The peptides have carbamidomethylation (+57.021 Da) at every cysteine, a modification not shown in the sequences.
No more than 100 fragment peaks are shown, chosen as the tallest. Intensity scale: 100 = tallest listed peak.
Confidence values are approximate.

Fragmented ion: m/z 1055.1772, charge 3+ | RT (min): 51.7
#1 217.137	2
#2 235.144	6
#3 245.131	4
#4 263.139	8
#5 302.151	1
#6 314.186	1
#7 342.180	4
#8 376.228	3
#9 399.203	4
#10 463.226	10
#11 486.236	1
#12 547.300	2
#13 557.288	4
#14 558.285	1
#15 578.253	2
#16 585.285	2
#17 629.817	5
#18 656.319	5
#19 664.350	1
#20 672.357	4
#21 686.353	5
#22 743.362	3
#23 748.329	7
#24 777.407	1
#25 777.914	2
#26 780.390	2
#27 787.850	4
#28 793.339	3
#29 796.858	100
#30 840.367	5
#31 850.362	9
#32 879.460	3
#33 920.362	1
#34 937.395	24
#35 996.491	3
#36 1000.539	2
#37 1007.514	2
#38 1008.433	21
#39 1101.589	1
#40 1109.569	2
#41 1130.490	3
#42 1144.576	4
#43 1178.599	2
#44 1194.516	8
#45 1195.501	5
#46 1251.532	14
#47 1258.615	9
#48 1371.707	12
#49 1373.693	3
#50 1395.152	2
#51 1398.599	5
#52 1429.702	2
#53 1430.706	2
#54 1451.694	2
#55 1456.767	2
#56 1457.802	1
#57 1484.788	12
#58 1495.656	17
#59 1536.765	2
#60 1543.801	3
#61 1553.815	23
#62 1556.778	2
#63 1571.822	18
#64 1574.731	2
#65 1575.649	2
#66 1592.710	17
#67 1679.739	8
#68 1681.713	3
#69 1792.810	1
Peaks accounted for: a2 235.144, b2-H2O 245.131, b2 263.139, PFG internal 302.151, PPF internal 342.180, b3 376.228, PPFG internal 399.203, y4 463.226, y5 578.253, PPFGW internal 585.285, b10^2+ 629.817, PPFGWA internal 656.319, b11^2+ 686.353, y14^2+ 748.329, b13-H2O^2+ 777.407, b13-H2O^2+ isotope 777.914, b6 780.390, y15-H2O^2+ 787.850, y7 793.339, y15^2+ 796.858, y16^2+ 840.367, y8 850.362, b7 879.460, y9-NH3 920.362, y9 937.395, b8 1007.514, y10 1008.433, b9 1144.576, y11 1194.516, y12 1251.532, b10 1258.615, b11 1371.707, y13 1398.599, b26^2+ 1451.694, b12 1484.788, y14 1495.656, b13-H2O 1553.815, b13 1571.822, y15 1592.710, y16 1679.739, y17 1792.810
Best match: VYLFEQVQHNLLSPPFGWASGSQDSNSR, 99%
Mods: none; Molecular formula: C142H207N39O44; Theoretical neutral mass: 3162.5159 Da; Error: -1.9 ppm; Explained intensity: 86%; Bond coverage: 21 of 27; Protein: E3 ubiquitin-protein ligase UBR4 (UBR4, Q5T4S7); Residues: 874-901; Species: Homo sapiens; Measured neutral mass: 3162.510 Da

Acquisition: Source organism: Homo sapiens. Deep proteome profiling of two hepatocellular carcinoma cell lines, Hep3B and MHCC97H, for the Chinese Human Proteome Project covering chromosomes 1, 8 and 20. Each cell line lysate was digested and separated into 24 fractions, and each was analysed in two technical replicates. Sample details: run type: fraction series; strain: Hep3B; material: cells; health: hepatocellular carcinoma; method: Q Exactive, data-dependent LC-MS/MS; fraction: fraction 20. Tandem mass spectra were obtained by HCD.